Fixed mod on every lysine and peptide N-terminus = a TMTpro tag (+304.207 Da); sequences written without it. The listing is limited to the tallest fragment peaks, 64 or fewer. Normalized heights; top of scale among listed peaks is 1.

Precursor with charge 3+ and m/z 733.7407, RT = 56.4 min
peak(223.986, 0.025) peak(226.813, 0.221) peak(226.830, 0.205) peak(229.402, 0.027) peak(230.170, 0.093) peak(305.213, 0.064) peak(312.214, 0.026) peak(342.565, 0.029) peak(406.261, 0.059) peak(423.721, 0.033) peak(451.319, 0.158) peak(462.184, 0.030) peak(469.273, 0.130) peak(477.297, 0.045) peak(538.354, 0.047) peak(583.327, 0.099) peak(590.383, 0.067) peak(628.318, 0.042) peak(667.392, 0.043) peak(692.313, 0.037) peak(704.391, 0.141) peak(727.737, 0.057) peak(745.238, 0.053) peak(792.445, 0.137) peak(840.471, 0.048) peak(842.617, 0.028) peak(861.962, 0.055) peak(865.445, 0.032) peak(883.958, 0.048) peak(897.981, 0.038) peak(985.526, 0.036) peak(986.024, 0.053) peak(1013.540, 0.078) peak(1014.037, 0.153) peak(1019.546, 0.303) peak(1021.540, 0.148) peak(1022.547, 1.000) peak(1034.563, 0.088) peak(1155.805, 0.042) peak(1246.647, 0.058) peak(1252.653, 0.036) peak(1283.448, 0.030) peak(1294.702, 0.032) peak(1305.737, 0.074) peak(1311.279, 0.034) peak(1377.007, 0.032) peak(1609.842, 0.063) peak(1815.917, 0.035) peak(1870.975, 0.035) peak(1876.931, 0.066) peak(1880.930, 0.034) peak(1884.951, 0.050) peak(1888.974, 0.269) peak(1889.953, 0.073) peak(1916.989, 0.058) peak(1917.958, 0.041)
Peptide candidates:
1) TAISDLEVENRESK: 0.99
Modifications: only the fixed ones | Chemical formula: C81[13C]14H161N21[15N]4O33 | Explained intensity: 25% | Precursor neutral mass: 2198.200 Da | Order taken from the database: S4-D5, V8-E9, N10-R11
Identified fragments:
peak(223.986, 0.025)(?) peak(226.813, 0.221)(?) peak(226.830, 0.205)(?) peak(229.402, 0.027)(?) peak(230.170, 0.093)(?) peak(305.213, 0.064)(intact tag) peak(312.214, 0.026)(?) peak(342.565, 0.029)(?) peak(406.261, 0.059)(b1) peak(423.721, 0.033)(?) peak(451.319, 0.158)(y1) peak(462.184, 0.030)(?) peak(469.273, 0.130)(y5++) peak(477.297, 0.045)(b2) peak(538.354, 0.047)(y2) peak(583.327, 0.099)(y7++) peak(590.383, 0.067)(b3) peak(628.318, 0.042)(?) peak(667.392, 0.043)(y3) peak(692.313, 0.037)(?) peak(704.391, 0.141)(y9++) peak(727.737, 0.057)(p-H2O+++) peak(745.238, 0.053)(?) peak(792.445, 0.137)(b5) peak(840.471, 0.048)(?) peak(842.617, 0.028)(?) peak(861.962, 0.055)(y12++) peak(865.445, 0.032)(?) peak(883.958, 0.048)(?) peak(897.981, 0.038)(?) peak(985.526, 0.036)(?) peak(986.024, 0.053)(?) peak(1013.540, 0.078)(?) peak(1014.037, 0.153)(?) peak(1019.546, 0.303)(?) peak(1021.540, 0.148)(?) peak(1022.547, 1.000)(?) peak(1034.563, 0.088)(b7) peak(1155.805, 0.042)(?) peak(1246.647, 0.058)(?) peak(1252.653, 0.036)(?) peak(1283.448, 0.030)(?) peak(1294.702, 0.032)(y8) peak(1305.737, 0.074)(?) peak(1311.279, 0.034)(?) peak(1377.007, 0.032)(?) peak(1609.842, 0.063)(y11) peak(1815.917, 0.035)(?) peak(1870.975, 0.035)(?) peak(1876.931, 0.066)(?) peak(1880.930, 0.034)(?) peak(1884.951, 0.050)(?) peak(1888.974, 0.269)(?) peak(1889.953, 0.073)(?) peak(1916.989, 0.058)(?) peak(1917.958, 0.041)(?)

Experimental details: The sample was digested using trypsin. The instrument was Orbitrap Fusion Lumos.